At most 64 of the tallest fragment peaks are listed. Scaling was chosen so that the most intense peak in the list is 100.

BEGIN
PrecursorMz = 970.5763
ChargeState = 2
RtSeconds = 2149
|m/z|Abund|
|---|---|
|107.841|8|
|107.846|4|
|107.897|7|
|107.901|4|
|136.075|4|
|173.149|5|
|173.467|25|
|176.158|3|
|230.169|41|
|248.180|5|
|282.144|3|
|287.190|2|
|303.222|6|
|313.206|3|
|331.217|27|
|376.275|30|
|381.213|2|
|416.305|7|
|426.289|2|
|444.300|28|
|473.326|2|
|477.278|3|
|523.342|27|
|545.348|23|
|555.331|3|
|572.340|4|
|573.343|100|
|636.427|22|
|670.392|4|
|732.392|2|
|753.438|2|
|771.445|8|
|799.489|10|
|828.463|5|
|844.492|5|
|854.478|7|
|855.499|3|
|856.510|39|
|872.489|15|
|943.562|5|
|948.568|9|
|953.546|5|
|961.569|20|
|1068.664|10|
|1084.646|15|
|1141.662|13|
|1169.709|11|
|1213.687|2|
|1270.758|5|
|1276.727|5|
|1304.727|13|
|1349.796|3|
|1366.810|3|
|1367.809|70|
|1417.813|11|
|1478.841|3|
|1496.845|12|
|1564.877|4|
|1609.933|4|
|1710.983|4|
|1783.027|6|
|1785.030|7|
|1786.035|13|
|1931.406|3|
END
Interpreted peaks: 376.275 is y1 +K[TMT6plex], 523.342 is y2 +F, 636.427 is y3 +L, 799.489 is y4 +Y, 856.510 is y5 +G, 1068.664 is y7 +VL, 1169.709 is y8 +T, 1270.758 is y9 +T, 1367.809 is y10 +P, 1496.845 is y11 +E, 1609.933 is y12 +L, 331.217 is b1 +[TMT6plex]-T, 444.300 is b2 +L, 573.343 is b3 +E, 670.392 is b4 +P, 771.445 is b5 +T, 872.489 is b6 +T, 1084.646 is b8 +VL, 1141.662 is b9 +G, 1304.727 is b10 +Y, 1417.813 is b11 +L, 1564.877 is b12 +F, 1349.796 is y10-18, 1478.841 is y11-18, 426.289 is b2-18, 555.331 is b3-18, 753.438 is b5-18, 854.478 is b6-18, 953.546 is b7-18, 303.222 is a1, 416.305 is a2, 545.348 is a3, 844.492 is a6, 1276.727 is a10, 961.569 is precursor-18^2, 136.075 is Y immonium, 230.169 is whole tag
Peptide call: [TMT6plex]-TLEPTTVLGYLFK[TMT6plex] - 0.99
Formula: C87[13C]8H152N16[15N]2O24
Mass error: -2.9 ppm
Matched intensity: 81%
Bonds covered: 11 of 12
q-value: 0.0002
Protein match: arginine--tRNA ligase (CTHT_0039930, G0S8Q1)
Residues: 576-588
Species: Chaetomium thermophilum
Precursor neutral mass: 1939.138 Da

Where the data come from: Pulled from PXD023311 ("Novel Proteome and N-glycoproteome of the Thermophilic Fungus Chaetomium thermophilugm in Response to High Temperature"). The sample was sourced from Thermochaetoides thermophila. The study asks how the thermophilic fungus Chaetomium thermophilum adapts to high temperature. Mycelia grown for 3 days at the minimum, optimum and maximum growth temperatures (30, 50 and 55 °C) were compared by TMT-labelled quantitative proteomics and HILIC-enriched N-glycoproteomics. Sample conditions: strain: CGMCC 3.17990; material: mycelium; medium: CCM medium; time: 3 days growth; temperature: 30, 50 and 55 °C mixed in one TMT set; fraction: 10. Digest: trypsin. The measurements used Q Exactive Plus as the mass spectrometer and HCD for fragmentation.